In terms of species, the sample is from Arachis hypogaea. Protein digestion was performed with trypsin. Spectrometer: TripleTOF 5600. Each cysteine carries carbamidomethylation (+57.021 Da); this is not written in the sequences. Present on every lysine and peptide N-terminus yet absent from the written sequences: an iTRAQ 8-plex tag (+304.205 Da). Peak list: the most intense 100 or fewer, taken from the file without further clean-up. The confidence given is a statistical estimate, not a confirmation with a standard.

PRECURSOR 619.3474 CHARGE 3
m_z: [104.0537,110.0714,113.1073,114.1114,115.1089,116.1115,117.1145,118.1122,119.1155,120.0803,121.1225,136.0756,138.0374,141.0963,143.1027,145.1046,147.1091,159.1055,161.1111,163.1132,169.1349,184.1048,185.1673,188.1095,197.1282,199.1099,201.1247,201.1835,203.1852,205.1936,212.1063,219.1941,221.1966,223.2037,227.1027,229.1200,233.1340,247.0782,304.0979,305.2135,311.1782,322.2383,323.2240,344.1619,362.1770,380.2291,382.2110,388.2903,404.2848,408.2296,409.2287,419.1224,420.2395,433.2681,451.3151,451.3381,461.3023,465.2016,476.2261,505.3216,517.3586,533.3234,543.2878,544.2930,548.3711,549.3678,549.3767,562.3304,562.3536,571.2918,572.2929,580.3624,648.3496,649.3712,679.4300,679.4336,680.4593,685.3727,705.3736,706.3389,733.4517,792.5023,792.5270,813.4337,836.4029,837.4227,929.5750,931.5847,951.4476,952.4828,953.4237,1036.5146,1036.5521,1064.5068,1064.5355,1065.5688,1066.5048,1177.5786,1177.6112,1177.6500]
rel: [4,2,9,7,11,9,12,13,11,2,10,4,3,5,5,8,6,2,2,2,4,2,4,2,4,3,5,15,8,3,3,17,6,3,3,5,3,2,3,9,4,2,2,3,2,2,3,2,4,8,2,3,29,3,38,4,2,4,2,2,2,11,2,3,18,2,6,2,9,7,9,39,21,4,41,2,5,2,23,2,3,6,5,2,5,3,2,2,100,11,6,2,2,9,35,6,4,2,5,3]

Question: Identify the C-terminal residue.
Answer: K, that is, lysine.

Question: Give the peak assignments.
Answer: y1 at 451.3151, y2 at 580.3624, y3 at 679.4300, y4 at 792.5023, b1 at 420.2395, b2 at 533.3234, b3 at 648.3496, b4 at 705.3736, b5 at 836.4029, b6 at 951.4476, b7 at 1064.5355, b8 at 1177.6112, y2-H2O at 562.3536, a2 at 505.3216, int. ID-CO at 201.1247, int. ID at 229.1200, int. DGM at 304.0979, int. DGMD at 419.1224, imm M at 104.0537, whole tag at 305.2135, tag reporter at 113.1073, tag reporter at 114.1114, tag reporter at 115.1089, tag reporter at 116.1115, tag reporter at 117.1145, tag reporter at 118.1122, tag reporter at 119.1155, tag reporter at 121.1225

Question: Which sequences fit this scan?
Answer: DIDGMDLIVEK
Confidence in the match: 99%